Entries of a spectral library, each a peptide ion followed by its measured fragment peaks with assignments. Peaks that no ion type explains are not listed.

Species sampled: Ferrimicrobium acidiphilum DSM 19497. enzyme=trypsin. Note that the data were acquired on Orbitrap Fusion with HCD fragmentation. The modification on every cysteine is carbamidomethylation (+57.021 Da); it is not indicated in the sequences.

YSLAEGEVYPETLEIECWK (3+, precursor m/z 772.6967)
mass_to_charge 1581.7463; I 9; ann b14
mass_to_charge 1304.6206; I 91; ann y10
mass_to_charge 1287.6078; I 11; ann y10-NH3
mass_to_charge 1286.6216; I 14; ann y10-H2O
mass_to_charge 1207.5719; I 18; ann y9
mass_to_charge 1078.5280; I 61; ann y8
mass_to_charge 1012.4661; I 40; ann b9
mass_to_charge 994.4559; I 10; ann b9-H2O
mass_to_charge 977.4771; I 48; ann y7
mass_to_charge 864.3950; I 93; ann y6
mass_to_charge 849.4022; I 47; ann b8
mass_to_charge 846.3870; I 12; ann y6-H2O
mass_to_charge 831.3959; I 38; ann b8-H2O
mass_to_charge 750.3289; I 25; ann b7
mass_to_charge 735.3534; I 72; ann y5
mass_to_charge 734.8455; I 26; ann y11++ isotope
mass_to_charge 734.3500; I 16; ann y11++
mass_to_charge 732.3242; I 9; ann b7-H2O
mass_to_charge 652.8168; I 100; ann y10++
mass_to_charge 643.8090; I 30; ann y10-H2O++
mass_to_charge 622.2662; I 38; ann y4
mass_to_charge 621.2866; I 7; ann b6
mass_to_charge 604.2639; I 8; ann y4-H2O
mass_to_charge 570.2792; I 17; ann int PETLE
mass_to_charge 493.2237; I 26; ann y3
mass_to_charge 435.2255; I 9; ann b4
mass_to_charge 346.1768; I 9; ann b3-H2O
mass_to_charge 328.1510; I 17; ann int PET
mass_to_charge 310.1403; I 20; ann int PET-H2O
mass_to_charge 243.1352; I 9; ann int LE
mass_to_charge 227.1022; I 21; ann int PE
mass_to_charge 199.1081; I 9; ann int PE-CO
Probability: 99%